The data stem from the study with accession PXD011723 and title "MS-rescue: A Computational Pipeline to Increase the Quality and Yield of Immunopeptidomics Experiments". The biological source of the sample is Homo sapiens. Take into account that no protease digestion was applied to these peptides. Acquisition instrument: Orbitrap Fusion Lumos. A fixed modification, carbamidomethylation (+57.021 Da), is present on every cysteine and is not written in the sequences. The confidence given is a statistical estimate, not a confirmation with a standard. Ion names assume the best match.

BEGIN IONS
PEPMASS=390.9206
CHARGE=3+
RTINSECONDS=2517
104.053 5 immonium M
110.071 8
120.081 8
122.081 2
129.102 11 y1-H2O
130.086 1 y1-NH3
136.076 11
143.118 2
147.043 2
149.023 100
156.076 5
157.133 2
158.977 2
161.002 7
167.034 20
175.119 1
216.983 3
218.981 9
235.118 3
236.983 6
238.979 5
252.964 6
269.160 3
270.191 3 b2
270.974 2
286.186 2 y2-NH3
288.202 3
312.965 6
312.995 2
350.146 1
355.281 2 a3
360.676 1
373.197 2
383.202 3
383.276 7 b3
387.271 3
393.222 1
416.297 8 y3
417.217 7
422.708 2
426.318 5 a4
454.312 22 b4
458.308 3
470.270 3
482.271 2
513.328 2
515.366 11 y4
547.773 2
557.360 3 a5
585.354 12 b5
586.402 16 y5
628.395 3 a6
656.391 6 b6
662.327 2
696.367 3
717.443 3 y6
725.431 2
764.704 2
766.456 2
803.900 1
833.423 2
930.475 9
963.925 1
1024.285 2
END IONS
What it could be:
#1 RLLAMAVIRK	0.99
Calculated mass: 1169.7431 Da; Matched intensity: 30%; Bond coverage: 6 of 9; Observed mass: 1169.740 Da; Residues the ladder does not order: R1-L2, I8-K10